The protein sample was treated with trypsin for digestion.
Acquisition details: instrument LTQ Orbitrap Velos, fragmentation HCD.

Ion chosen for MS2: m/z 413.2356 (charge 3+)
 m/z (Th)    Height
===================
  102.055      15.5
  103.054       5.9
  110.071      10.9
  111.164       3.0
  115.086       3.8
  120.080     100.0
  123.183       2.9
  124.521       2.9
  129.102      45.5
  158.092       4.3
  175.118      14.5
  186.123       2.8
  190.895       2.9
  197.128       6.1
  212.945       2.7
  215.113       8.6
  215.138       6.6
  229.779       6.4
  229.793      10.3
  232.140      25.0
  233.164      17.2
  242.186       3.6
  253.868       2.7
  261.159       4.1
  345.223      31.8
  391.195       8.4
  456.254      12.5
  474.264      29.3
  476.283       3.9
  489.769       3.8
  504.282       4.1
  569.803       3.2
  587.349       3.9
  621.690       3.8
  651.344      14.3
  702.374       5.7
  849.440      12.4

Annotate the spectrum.
102.06 -> E immonium, 120.08 -> F immonium, 158.09 -> y1-NH3, 175.12 -> y1, 186.12 -> b3-H2O++, 215.11 -> y2-NH3, 232.14 -> y2, 233.16 -> a2, 242.19 -> int LK, 261.16 -> b2, 345.22 -> y3, 391.20 -> int KFD, 456.25 -> y4-H2O, 474.26 -> y4, 504.28 -> int LKFD, 587.35 -> y5, 651.34 -> b5, 702.37 -> y6, 849.44 -> y7

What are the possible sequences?
1) FLKFDIEIGR (85%)
2) FLKFDIELGR (15%)

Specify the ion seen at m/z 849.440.
For m/z 849.440, the assignment is y7: the last 7 residues (FDIEIGR), charge 1+.

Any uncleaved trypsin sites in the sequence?
The missed-cleavage count is 1, with no cut after K3.

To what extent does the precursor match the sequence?
Calc. m/z 413.2362, error -1.4 ppm.